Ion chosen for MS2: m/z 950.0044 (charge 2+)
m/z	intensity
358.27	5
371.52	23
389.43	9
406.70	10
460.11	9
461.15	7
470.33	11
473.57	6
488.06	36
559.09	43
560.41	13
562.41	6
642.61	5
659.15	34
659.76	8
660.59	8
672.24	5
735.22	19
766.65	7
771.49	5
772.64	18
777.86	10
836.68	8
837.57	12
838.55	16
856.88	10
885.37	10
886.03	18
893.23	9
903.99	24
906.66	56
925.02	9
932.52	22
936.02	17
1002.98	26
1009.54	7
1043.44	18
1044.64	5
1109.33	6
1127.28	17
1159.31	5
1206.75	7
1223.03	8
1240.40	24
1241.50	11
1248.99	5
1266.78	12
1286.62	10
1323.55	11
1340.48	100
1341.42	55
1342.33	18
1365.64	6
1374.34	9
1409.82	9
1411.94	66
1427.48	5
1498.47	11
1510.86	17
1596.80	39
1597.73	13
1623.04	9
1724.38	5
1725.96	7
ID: [Delta:H(2)C(2)]-M[Oxidation]SQVAPSLSALIGEAVGAR (prob. 0.90)
Calculated monoisotopic mass: 1897.9931 Da; Error: +0.6 ppm; Matched intensity: 49%; Cleavages seen: 9 of 18; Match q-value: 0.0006; Protein match: Nucleolar protein 56 (NOP56, O00567); Position in protein: 289-307; Taxon: Homo sapiens; Precursor neutral mass: 1897.994 Da; Order not shown by the fragments: S2-Q3, P6-L8, S9-A10, G13-V16, G17-R19
Peak assignments:
- a4, 460.11
- b4, 488.06
- b5, 559.09
- y7, 659.15
- y9, 885.37
- y11, 1043.44
- b11-H2O, 1109.33
- b11, 1127.28
- b12, 1240.40
- b12 iso1, 1241.50
- y14-NH3, 1323.55
- y14, 1340.48
- y14 iso1, 1341.42
- y15, 1411.94
- y16, 1510.86
- b16, 1596.80
- b16 iso1, 1597.73
- y18, 1725.96

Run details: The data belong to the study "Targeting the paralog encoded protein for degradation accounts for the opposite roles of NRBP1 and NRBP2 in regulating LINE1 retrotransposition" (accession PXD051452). The sample material stems from Homo sapiens. Conditions of this sample: strain: MCF-7; material: cells; extract: immunoprecipitate, in-gel trypsin digest. Enzyme used for proteolysis: trypsin. Fragment m/z values are accurate only to about 0.5.